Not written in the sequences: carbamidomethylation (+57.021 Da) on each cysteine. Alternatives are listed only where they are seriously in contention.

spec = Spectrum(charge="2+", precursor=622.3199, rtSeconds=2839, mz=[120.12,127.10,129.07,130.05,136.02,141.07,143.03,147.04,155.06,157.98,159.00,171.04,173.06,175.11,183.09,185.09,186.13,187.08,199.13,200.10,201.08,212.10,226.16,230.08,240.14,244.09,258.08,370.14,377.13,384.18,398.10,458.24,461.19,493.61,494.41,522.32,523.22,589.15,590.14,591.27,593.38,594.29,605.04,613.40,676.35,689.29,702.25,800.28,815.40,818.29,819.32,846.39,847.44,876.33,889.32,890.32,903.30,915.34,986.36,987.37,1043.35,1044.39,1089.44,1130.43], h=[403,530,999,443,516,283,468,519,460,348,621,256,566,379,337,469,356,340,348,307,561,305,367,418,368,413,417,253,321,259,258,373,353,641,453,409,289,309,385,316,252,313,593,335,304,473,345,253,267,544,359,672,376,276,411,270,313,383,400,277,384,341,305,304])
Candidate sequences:
  LSGPAEVEWQK: 0.99
Modifications: none; Calculated monoisotopic mass: 1242.6245 Da; Precursor error: +0.6 ppm; Intensity explained: 38%; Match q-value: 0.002; Protein match: non-specific serine/threonine protein kinase (A0A913YCT5); Residues whose order the peaks leave open: W9-Q10
Fragment matches: 129.07 -> y1-H2O+ | 147.04 -> y1+ | 159.00 -> Imm-W | 173.06 -> a2+ | 201.08 -> b2+ | 230.08 -> a3+ | 258.08 -> b3+ | 398.10 -> a5+ | 461.19 -> y3+ | 522.32 -> y9++ | 590.14 -> y4+ | 613.40 -> p-H2O++ | 689.29 -> y5+ | 800.28 -> y6-H2O+ | 818.29 -> y6+ | 819.32 -> y6+ isotope | 889.32 -> y7+ | 890.32 -> y7+ isotope | 986.36 -> y8+ | 987.37 -> y8+ isotope | 1043.35 -> y9+ | 1130.43 -> y10+

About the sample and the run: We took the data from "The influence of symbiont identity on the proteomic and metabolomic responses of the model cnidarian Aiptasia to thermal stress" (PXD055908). Origin (species): Exaiptasia diaphana. Digest: trypsin. Instrument: Orbitrap Fusion Lumos (fragmentation by HCD). Fragment m/z values are accurate only to about 0.5.